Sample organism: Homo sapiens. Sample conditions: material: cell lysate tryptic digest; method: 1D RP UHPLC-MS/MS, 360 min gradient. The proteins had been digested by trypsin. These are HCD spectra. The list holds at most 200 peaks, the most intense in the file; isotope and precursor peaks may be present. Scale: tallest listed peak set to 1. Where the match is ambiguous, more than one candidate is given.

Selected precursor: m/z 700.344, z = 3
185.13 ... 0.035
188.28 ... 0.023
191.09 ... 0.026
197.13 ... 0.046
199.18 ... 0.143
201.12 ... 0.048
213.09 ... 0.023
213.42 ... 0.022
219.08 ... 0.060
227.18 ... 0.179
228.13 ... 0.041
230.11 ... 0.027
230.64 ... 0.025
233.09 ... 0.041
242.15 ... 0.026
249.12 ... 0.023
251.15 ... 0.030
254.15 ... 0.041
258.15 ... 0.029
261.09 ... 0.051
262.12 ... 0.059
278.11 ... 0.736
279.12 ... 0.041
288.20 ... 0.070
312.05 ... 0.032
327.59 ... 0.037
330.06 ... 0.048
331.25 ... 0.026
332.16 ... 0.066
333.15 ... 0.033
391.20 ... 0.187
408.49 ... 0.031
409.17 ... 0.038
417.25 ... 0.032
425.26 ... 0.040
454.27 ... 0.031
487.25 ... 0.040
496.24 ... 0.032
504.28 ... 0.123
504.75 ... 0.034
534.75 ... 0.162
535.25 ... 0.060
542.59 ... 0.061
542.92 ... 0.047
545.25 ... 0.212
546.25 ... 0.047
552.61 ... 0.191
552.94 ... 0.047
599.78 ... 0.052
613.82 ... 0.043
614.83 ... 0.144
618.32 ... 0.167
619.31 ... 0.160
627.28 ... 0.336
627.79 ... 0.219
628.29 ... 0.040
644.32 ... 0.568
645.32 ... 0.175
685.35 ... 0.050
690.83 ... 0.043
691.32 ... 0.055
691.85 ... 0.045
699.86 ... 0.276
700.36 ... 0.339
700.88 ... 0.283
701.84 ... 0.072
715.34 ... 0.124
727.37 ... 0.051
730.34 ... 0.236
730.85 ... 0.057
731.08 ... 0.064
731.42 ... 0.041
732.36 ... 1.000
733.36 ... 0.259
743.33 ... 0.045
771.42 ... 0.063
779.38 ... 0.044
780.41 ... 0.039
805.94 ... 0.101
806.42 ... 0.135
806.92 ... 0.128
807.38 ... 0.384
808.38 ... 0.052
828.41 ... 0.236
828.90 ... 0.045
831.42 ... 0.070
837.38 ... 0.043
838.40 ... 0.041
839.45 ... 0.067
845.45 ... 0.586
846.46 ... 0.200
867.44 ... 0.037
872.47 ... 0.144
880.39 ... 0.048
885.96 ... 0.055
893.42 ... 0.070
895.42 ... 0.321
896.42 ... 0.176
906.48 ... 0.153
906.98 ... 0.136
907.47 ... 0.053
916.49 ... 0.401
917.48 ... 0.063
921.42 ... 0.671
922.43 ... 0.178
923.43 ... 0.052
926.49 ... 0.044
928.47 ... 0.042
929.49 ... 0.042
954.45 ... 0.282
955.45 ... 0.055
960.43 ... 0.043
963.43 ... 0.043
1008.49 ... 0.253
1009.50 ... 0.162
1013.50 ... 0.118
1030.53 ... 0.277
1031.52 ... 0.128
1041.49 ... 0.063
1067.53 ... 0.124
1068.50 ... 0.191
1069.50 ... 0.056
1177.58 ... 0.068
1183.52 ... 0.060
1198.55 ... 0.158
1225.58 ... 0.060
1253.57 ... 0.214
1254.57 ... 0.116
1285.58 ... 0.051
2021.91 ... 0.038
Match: RMQEVYNFNAINNSEIR at M+1 (probable)
Modified residues: none
Formula: C89H140N28O29S
Calculated monoisotopic mass: 2097.0062 Da
Bond coverage: 12 of 16
Source protein: Leukotriene A-4 hydrolase (LTA4H, P09960)
Position in protein: 520-536
Protein's organism: Homo sapiens
Precursor neutral mass: 2098.010 Da (M+1 peak)
Annotated peaks: y2 (288.20), y3 (417.25), y4 (504.28), y5 (618.32), y6 (732.36), y7 (845.45), y8 (916.49), y9 (1030.53), y10 (1177.58), b4 (545.25), b5 (644.32), b6 (807.38), b7 (921.42), b8 (1068.50), b8(2+) (534.75), b10 (1253.57), b10(2+) (627.28), y4-NH3 (487.25), y6-NH3 (715.34), y7-NH3 (828.41), y9-NH3 (1013.50), a6 (779.38), a7 (893.42), a10 (1225.58), internal AI (185.13), internal IN (228.13), internal NF (262.12), internal YN (278.11), internal FNA (333.15), internal YN+i (279.12), b8(2+)+i (535.25), b4+i (546.25), b5+i (645.32), y6+i (733.36), b6+i (808.38), y7+i (846.46), y8+i (917.48), b7+i (922.43), b7+2i (923.43), b8+i (1069.50), b10+i (1254.57)